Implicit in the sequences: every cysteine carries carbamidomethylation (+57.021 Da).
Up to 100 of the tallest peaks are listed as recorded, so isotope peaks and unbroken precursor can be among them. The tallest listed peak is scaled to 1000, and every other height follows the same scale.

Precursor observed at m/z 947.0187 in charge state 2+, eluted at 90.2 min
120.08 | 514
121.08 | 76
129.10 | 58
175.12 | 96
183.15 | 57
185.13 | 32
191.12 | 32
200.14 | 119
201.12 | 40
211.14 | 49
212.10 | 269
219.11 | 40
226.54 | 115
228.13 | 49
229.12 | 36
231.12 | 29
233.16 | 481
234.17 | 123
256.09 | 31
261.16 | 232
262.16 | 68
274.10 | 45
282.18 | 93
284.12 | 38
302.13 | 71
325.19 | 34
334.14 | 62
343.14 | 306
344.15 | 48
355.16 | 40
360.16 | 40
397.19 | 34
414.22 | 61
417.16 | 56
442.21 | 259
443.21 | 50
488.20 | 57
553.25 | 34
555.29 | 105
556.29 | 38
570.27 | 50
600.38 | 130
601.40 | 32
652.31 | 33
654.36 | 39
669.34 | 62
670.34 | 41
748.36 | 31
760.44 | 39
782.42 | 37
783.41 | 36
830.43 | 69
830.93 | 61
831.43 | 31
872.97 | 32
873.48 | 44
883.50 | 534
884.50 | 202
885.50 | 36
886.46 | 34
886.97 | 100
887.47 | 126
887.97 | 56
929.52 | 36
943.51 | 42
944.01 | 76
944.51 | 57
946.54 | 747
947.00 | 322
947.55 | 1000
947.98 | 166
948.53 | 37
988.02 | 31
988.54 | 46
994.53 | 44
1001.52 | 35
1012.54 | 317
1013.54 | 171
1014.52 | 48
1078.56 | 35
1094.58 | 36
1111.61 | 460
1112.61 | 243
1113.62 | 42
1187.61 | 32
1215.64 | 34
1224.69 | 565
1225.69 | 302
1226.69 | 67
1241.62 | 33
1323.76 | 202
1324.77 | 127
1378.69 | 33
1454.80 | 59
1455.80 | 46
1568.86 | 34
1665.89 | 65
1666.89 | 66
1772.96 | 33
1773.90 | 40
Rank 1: NLPNMVIVEPADAIQLR
Match probability: 99%
Chemical formula: C83H141N23O25S; Theoretical neutral mass: 1892.0190 Da; Precursor error: +2.0 ppm; Share of listed intensity explained: 45%; Backbone bonds with an ion: 10 of 16; From protein: Transketolase, alpha subunit (Ferpe_1232, H9UCS7); Protein positions: 141-157; Protein's organism: Fervidobacterium pennivorans; Order not fixed by the main ion series: N1-L2, P10-D12, A13-L16
Peak identities: 175.12 -> y1 | 200.14 -> a2 | 228.13 -> b2 | 284.12 -> internal PAD | 325.19 -> b3 | 343.14 -> internal PNM | 344.15 -> internal PNM M+1 | 355.16 -> internal PADA | 442.21 -> internal PNMV | 443.21 -> internal PNMV M+1 | 553.25 -> b5-NH3 | 555.29 -> internal PNMVI | 556.29 -> internal PNMVI M+1 | 570.27 -> b5 | 600.38 -> y5 | 652.31 -> b6-NH3 | 654.36 -> internal PNMVIV | 669.34 -> b6 | 670.34 -> b6 M+1 | 782.42 -> b7 | 883.50 -> y8 | 884.50 -> y8 M+1 | 885.50 -> y8 M+2 | 994.53 -> y9-H2O | 1012.54 -> y9 | 1013.54 -> y9 M+1 | 1094.58 -> y10-NH3 | 1111.61 -> y10 | 1112.61 -> y10 M+1 | 1113.62 -> y10 M+2 | 1224.69 -> y11 | 1225.69 -> y11 M+1 | 1226.69 -> y11 M+2 | 1323.76 -> y12 | 1324.77 -> y12 M+1 | 1454.80 -> y13 | 1455.80 -> y13 M+1 | 1665.89 -> y15 | 1666.89 -> y15 M+1

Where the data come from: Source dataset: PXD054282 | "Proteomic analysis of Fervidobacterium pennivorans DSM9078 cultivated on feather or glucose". The sample analysed here came from Fervidobacterium pennivorans DSM 9078. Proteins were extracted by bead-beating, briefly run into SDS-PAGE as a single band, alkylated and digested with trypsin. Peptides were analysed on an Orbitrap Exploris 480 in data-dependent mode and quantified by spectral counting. Conditions of this sample: strain: DSM 9078; genome: CP003260. Cleaved with trypsin. What were the spectra measured on? Orbitrap Exploris 480.